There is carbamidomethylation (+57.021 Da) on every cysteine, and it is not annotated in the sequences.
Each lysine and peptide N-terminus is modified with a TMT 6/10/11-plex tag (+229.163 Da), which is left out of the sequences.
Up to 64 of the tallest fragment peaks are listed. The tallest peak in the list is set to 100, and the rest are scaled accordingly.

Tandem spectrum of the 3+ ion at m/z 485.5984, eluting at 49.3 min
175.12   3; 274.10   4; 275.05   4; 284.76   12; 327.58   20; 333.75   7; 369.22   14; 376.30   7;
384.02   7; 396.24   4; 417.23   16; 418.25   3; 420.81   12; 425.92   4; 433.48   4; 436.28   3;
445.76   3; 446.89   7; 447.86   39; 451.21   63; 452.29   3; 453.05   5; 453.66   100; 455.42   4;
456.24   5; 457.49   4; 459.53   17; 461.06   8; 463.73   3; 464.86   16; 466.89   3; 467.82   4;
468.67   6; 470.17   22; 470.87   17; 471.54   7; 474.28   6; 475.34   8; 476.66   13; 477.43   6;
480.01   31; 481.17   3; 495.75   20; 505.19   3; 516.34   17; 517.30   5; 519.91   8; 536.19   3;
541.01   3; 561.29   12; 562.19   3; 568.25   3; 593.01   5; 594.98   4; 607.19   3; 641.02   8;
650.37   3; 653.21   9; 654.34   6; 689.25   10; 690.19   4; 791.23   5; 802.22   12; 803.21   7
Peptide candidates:
  SEDGALHVIER 0.98
PTMs: only the fixed ones | Precursor error: +0.4 ppm | Matched intensity: 28% | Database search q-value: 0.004 | Species: Mus musculus | Order taken from the database: S1-D3, G4-A5, I9-E10
Assigned peaks:
m/z 175.12: y1
m/z 327.58: y5^2
m/z 417.23: y3
m/z 447.86: y8^2
m/z 470.17: b7^2
m/z 516.34: y4
m/z 517.30: y4 13C
m/z 519.91: b8^2
m/z 561.29: b3
m/z 562.19: b3 13C
m/z 653.21: y5
m/z 689.25: b5
m/z 690.19: b5 13C
m/z 802.22: b6
m/z 803.21: b6 13C

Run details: The sample material stems from Mus musculus. Digestion was done with trypsin. Ion dissociation was performed by CID. The fragment scans are low resolution (about ±0.5 m/z).